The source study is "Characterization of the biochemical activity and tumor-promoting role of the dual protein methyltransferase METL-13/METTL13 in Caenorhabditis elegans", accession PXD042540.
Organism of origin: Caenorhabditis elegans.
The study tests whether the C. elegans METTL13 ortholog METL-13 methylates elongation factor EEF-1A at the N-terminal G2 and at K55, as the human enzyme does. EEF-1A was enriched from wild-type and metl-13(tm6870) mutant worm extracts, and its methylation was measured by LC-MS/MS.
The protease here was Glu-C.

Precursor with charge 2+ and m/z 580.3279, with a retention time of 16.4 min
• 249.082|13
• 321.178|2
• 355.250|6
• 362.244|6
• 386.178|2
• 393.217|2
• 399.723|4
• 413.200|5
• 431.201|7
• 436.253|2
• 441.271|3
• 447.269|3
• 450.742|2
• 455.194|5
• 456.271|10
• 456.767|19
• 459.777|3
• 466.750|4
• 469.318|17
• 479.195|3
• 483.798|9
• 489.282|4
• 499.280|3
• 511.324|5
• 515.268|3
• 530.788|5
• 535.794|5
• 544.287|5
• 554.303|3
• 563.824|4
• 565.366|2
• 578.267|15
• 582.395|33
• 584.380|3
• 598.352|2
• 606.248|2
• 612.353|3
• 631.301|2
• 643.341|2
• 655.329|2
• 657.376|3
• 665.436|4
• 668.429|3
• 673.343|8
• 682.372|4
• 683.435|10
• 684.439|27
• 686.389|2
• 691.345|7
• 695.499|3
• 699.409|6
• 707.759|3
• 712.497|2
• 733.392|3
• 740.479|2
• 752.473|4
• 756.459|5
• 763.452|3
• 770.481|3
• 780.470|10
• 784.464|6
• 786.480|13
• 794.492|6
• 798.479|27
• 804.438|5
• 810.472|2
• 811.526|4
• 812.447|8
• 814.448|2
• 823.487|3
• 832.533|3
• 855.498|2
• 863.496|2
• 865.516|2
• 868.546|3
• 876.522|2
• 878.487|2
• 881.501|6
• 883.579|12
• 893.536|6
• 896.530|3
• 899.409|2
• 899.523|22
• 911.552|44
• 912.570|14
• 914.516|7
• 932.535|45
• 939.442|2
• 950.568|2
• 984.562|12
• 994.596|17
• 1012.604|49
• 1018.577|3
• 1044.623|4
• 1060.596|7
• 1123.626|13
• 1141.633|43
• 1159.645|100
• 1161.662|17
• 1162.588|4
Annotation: 578.267 is y5; 691.345 is y6 +L; 804.438 is y7 +L; 932.535 is y8 +K; 1060.596 is y9 +Q; 530.788 is y9++; 469.318 is b4; 582.395 is b5 +L; 683.435 is b6 +T; 798.479 is b7 +D; 911.552 is b8 +L; 1012.604 is b9 +T; 673.343 is y6-H2O; 914.516 is y8-H2O; 565.366 is b5-NH3; 665.436 is b6-H2O; 780.470 is b7-H2O; 893.536 is b8-H2O; 447.269 is b8-H2O++; 994.596 is b9-H2O; 770.481 is a7
Best match: VQKLLTDLTE [high, 99%]
PTMs: none
Explained intensity: 37%
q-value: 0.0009
Residues whose order the peaks leave open: none